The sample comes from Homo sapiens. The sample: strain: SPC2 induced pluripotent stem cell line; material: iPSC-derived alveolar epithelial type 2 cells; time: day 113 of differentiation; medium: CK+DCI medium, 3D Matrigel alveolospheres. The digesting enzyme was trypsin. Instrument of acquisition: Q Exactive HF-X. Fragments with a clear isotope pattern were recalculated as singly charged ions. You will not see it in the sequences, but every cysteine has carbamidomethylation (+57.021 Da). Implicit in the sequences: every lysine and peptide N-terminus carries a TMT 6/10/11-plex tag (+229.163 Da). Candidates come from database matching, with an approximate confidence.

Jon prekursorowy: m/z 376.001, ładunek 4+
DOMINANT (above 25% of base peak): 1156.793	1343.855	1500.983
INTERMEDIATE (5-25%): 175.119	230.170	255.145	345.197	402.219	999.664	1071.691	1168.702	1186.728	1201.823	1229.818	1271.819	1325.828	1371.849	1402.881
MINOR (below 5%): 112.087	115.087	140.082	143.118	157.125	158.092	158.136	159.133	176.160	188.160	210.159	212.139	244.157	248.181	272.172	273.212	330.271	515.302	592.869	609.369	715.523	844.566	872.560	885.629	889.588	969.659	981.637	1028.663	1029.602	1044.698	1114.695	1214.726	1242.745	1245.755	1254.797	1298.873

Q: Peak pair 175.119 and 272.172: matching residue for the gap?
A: The residue mass of proline (P) is 97.053, which matches the gap of 97.053.

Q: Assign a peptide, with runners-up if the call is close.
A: N[Deamidated]GIKKPR
Confidence: very high, 99%

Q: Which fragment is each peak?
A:
1500.983 → parent
1156.793 → y6
230.170 → whole tag
1201.823 → a5
1229.818 → b5
345.197 → b1
175.119 → y1
402.219 → b2
255.145 → y2-NH3
872.560 → b4
272.172 → y2
112.087 → imm(R-NH3)
158.092 → y1-NH3
515.302 → b3
969.659 → y4-NH3
844.566 → a4

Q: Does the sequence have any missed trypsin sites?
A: The sequence shows 1: after K4.

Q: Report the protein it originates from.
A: Large ribosomal subunit protein eL29 (RPL29, P47914), residues 19 to 25.

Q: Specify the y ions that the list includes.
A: y1, y2 and y6.